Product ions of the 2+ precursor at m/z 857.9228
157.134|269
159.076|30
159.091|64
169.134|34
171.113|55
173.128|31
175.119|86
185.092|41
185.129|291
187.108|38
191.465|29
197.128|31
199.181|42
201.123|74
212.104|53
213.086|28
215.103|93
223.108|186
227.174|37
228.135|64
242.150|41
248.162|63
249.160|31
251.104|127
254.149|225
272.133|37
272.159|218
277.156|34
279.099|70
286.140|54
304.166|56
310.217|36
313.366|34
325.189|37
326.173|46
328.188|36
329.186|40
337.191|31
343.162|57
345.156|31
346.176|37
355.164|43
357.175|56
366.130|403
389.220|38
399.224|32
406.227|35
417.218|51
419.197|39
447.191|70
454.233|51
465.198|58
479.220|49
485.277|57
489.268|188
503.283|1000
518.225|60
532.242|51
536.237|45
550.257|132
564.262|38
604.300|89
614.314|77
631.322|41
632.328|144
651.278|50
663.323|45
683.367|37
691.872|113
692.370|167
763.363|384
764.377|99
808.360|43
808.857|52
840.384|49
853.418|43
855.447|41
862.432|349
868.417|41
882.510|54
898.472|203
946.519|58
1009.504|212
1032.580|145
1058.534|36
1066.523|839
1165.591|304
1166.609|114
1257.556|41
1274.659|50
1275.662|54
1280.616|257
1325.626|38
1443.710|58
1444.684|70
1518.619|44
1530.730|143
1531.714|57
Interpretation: ALSYDVGFVMEPSATK
Posterior probability: 99%
Modified residues: none | Elemental formula: C77H119N17O25S | Monoisotopic mass: 1713.8284 Da | Precursor mass error: +1.6 ppm | Matched intensity: 64% | Species: Aquifex aeolicus | Observed mass: 1713.831 Da
Assigned peaks:
503.283: y5+
1066.523: y10+
366.130: internal SYD
763.363: y7+
862.432: y8+
1165.591: y11+
185.129: b2+
157.134: a2+
1280.616: y12+
254.149: b3-H2O+
272.159: b3+
1009.504: y9+
223.108: internal SY-CO
632.328: y6+
1530.730: y14+
550.257: b5+
251.104: internal SY
215.103: internal DV
614.314: y6-H2O+
201.123: internal LS
279.099: internal YD
248.162: y2+
465.198: internal SYDV
1443.710: y13+
485.277: y5-H2O+
357.175: internal PSAT
304.166: internal VGF
532.242: b5-H2O+
417.218: b4-H2O+
853.418: b8+
185.092: internal PS
187.108: internal DV-CO
406.227: y4+
173.128: internal LS-CO
159.076: internal SA

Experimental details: Biological source: Aquifex aeolicus. Conditions of this sample: strain: VF5; material: cells; medium: SME mineral medium with thiosulfate under H2/CO2; time: late exponential phase; extract: total protein extract (5% SDS), S-Trap digestion. The enzyme used for digestion was trypsin. Instrument = Q Exactive; fragmentation = HCD.